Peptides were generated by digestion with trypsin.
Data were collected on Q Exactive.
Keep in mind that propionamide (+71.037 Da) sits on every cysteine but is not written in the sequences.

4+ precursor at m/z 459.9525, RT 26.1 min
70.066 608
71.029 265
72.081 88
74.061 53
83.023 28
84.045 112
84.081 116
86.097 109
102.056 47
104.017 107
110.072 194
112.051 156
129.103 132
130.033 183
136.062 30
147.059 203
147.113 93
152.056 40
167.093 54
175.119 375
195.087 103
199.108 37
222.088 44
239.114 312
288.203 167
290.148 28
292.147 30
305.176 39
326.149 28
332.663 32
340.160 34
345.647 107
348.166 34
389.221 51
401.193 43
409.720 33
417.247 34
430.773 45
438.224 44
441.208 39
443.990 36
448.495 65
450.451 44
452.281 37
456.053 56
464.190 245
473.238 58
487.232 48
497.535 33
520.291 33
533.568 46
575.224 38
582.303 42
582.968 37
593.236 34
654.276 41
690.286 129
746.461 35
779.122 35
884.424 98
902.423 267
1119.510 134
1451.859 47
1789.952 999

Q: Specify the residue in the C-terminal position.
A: R = arginine.

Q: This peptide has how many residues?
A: Length: 15 residues.

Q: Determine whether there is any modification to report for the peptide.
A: The answer is no.

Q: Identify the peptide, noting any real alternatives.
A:
- THSGERPHACPECDR	0.99

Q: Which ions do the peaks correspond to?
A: immonium P 70.066; a1 74.061; immonium E-H2O 84.045; immonium E 102.056; immonium H 110.072; y1 175.119; b2 239.114; y2 290.148; b3 326.149; y5²⁺ 345.647; y3 464.190; b9²⁺ 487.232; y13³⁺ 533.568; y4-H2O 575.224; y4 593.236; y5 690.286; b8-H2O 884.424; b8 902.423

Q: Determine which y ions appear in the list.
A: y1, y2, y3, y4, y5 and y13.

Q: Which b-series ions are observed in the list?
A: b2, b3, b8 and b9.